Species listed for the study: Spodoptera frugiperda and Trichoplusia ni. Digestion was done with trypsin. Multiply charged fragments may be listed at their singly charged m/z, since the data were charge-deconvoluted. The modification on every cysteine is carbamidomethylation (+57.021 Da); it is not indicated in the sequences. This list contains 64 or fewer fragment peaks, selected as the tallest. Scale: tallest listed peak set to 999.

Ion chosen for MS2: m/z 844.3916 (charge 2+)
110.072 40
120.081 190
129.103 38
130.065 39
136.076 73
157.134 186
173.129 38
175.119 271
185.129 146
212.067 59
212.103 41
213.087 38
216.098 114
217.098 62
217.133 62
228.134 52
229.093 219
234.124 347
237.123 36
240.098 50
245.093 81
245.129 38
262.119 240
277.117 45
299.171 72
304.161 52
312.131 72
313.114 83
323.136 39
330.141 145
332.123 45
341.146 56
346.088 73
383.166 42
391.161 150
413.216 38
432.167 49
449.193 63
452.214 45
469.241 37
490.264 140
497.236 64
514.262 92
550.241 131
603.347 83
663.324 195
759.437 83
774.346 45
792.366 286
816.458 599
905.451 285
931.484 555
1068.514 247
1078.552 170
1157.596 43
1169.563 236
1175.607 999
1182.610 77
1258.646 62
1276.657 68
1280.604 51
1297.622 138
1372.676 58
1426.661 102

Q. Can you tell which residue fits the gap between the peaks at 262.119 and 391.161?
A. Delta = 129.042; match: glutamate (E) (residue mass 129.043).

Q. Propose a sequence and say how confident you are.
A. NFEQTYIELTNCR
Match confidence: 0.99

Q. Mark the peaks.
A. 175.12 -> y1 | 449.19 -> y3 | 550.24 -> y4 | 663.32 -> y5 | 792.37 -> y6 | 905.45 -> y7 | 1068.51 -> y8 | 1169.56 -> y9 | 1297.62 -> y10 | 1426.66 -> y11 | 262.12 -> b2 | 391.16 -> b3 | 432.17 -> y3-NH3 | 1280.60 -> y10-NH3 | 245.09 -> b2-NH3 | 234.12 -> a2 | 120.08 -> imm. F | 136.08 -> imm. Y

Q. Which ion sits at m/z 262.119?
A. m/z 262.119, ion b2, the first 2 residues (NF), charge 1+.